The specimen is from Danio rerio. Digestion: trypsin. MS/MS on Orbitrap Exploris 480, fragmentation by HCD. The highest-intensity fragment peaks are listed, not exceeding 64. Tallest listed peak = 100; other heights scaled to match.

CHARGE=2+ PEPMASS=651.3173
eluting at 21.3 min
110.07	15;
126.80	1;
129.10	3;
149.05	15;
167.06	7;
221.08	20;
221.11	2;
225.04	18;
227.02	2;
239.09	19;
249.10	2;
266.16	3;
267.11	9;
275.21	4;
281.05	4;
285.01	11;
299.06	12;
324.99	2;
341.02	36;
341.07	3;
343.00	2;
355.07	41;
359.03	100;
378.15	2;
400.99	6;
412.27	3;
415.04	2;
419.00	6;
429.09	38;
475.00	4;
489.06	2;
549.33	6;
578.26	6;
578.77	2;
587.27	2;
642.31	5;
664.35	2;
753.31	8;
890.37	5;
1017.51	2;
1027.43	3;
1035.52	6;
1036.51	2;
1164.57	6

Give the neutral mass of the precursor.
First m/z − 1.00728, then × 2: 1300.620 Da.

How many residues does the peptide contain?
Residues: 10.

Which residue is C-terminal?
K = lysine.

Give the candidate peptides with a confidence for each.
HEEEIDHHKK 99%

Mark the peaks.
Imm-H (110.07), y(1)-18 (129.10), b(2)-18 (249.10), b(2) (267.11), y(2) (275.21), y(3) (412.27), y(4) (549.33), b(9)^2 (578.26), precursor-18^2 (642.31), y(5) (664.35), b(6) (753.31), b(7) (890.37), y(8)-18 (1017.51), y(8) (1035.52), y(9) (1164.57)